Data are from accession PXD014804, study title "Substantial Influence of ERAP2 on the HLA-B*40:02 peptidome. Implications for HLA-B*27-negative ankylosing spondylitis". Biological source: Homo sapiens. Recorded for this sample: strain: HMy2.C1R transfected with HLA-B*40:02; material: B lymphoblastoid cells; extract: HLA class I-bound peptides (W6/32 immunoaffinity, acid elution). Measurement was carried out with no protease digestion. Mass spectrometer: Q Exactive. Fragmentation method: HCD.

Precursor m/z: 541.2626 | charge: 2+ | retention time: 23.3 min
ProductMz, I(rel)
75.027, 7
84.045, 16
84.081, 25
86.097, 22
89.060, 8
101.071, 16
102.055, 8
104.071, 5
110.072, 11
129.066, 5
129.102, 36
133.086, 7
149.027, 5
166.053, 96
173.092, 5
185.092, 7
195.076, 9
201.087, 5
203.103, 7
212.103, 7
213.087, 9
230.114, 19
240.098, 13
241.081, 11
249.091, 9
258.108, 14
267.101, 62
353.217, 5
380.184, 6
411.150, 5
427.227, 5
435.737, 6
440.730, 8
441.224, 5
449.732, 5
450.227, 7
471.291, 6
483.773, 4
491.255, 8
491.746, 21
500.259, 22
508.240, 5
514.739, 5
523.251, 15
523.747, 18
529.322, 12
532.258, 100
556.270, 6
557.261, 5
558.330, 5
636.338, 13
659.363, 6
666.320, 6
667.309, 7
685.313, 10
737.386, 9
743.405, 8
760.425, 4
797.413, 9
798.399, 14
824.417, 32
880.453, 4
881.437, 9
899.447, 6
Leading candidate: QESTKQLTM[Oxidation], 0.99
Elemental formula: C43H76N12O18S
Precursor error: -1.4 ppm
Matched intensity: 64%
Bond coverage: 7 of 8
Measured neutral mass: 1080.511 Da
Fragment ions: precursor-18(2+) at 532.258, y1 at 166.053, y2 at 267.101, y7 at 824.417, imm. K-17 at 84.081, imm. L/I at 86.097, a2 at 230.114, a1 at 101.071, imm. E-18 at 84.045, b2 at 258.108, b7-17 at 798.399, b2-18 at 240.098, y5 at 636.338, b2-17 at 241.081, b6-17 at 685.313, y2-18 at 249.091, b7-18 at 797.413, y6 at 737.386, imm. E at 102.055, y2-64 at 203.103, b8-17(2+) at 450.227, b8-17 at 899.447, b5-18 at 556.270, y3 at 380.184, internal TKQL at 471.291, b5-17 at 557.261, b8-18(2+) at 449.732, y4 at 508.240, y7-64 at 760.425